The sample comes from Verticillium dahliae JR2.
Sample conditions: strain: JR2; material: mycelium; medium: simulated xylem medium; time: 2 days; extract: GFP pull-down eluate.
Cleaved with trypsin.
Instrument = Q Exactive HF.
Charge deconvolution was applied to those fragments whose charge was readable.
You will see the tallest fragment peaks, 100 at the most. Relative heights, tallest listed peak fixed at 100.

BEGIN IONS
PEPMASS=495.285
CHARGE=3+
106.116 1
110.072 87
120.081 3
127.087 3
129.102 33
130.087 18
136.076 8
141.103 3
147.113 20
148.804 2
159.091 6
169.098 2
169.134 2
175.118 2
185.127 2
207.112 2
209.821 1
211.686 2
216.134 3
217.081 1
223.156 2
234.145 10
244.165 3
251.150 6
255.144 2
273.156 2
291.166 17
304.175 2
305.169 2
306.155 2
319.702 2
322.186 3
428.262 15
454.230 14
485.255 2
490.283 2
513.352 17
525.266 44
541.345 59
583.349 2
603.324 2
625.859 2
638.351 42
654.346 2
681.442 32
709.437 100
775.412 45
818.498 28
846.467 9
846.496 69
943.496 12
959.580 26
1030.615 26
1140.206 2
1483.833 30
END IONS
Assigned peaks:
- imm H, 110.07
- y1-H2O+, 129.10
- y1-NH3+, 130.09
- imm Y, 136.08
- internal PA-CO, 141.10
- y1+, 147.11
- internal PA, 169.10
- internal LA, 185.13
- y2-H2O+, 216.13
- internal HL-CO, 223.16
- y2+, 234.15
- internal HL, 251.15
- y3-H2O+, 273.16
- y3+, 291.17
- internal PAH, 306.16
- b5++, 319.70
- internal AHL, 322.19
- b3+, 428.26
- y4+, 454.23
- internal HLAY, 485.26
- a4+, 513.35
- y5+, 525.27
- b4+, 541.35
- b11++, 625.86
- y6+, 638.35
- a6+, 681.44
- b6+, 709.44
- y7+, 775.41
- a7+, 818.50
- b7+, 846.50
- y9+, 943.50
- b8+, 959.58
- b9+, 1030.62
- precursor+, 1483.83
Candidate sequences:
1. (+57.02)-RLTIPAHLAYGSK | 0.70
Neutral mass: 1482.833 Da